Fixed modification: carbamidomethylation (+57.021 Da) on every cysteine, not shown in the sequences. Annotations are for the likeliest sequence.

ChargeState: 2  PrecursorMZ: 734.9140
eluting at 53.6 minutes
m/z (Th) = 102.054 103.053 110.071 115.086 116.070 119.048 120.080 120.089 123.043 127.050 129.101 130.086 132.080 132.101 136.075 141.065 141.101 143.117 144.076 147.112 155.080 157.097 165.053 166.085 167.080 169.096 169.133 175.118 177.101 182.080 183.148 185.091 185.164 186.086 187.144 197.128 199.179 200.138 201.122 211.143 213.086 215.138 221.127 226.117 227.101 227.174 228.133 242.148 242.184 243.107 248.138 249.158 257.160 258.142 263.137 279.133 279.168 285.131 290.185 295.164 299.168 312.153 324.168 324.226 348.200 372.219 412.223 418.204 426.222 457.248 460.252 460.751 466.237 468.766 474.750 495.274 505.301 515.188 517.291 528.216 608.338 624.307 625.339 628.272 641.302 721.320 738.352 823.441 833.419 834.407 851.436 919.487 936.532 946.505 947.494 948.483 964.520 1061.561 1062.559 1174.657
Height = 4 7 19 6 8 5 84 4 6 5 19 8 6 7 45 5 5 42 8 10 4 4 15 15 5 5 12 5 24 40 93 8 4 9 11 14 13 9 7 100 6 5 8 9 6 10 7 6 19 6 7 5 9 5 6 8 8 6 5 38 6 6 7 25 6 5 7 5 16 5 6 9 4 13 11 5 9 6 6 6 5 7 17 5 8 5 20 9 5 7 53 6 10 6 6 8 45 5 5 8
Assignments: {"182.080": "y1", "295.164": "y2", "505.301": "y4", "211.143": "b2", "324.226": "b3", "851.436": "b7", "426.222": "b7++", "964.520": "b8", "1174.657": "b10", "833.419": "b7-H2O", "834.407": "b7-NH3", "946.505": "b8-H2O", "947.494": "b8-NH3", "183.148": "a2", "823.441": "a7", "199.179": "internal LL-CO", "200.138": "internal NI-CO", "227.174": "internal LL", "228.133": "internal NI", "285.131": "internal HF", "348.200": "internal PLH", "528.216": "internal HFEN", "624.307": "internal PLHFE", "738.352": "internal PLHFEN", "102.054": "immonium E", "110.071": "immonium H", "120.080": "immonium F", "136.075": "immonium Y"}
Peptide: IPLHFENIPLLY, 0.99
Modified residues: none | Elemental formula: C73H109N15O17 | Calculated mass: 1467.8126 Da | Mass error: +0.6 ppm | Cleavages seen: 6 of 11 | Observed mass: 1467.813 Da | Order taken from the database: I1-P2, H4-N7, P9-L10

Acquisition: Cleavage enzyme: trypsin. Fragmented by HCD.